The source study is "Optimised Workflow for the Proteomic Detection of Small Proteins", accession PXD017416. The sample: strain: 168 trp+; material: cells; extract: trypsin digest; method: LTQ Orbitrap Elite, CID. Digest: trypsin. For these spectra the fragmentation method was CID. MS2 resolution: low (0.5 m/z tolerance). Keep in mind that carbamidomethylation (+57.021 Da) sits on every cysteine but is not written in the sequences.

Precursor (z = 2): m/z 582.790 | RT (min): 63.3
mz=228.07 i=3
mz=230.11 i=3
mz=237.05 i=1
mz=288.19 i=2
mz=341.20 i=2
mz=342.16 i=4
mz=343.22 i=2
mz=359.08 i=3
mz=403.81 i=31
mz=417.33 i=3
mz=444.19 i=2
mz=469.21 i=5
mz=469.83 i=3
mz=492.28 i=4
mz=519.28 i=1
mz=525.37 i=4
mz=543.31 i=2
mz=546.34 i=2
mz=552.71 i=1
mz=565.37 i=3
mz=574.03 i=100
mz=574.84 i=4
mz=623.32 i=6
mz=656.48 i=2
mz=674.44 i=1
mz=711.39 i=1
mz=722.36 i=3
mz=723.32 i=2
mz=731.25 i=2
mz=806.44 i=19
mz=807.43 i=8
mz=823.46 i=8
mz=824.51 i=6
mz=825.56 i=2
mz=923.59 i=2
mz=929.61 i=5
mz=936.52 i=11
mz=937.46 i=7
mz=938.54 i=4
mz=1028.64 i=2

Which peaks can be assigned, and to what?
y2 (288.19), y3 (417.33), y4 (546.34), y6 (806.44), y6^2 (403.81), y7^2 (469.21), b2 (228.07), b3 (359.08), b3-18 (341.20), b3-17 (342.16), parent-18^2 (574.03), y6+i (807.43)

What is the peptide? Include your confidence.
{"QVMPYEELR": "99%"}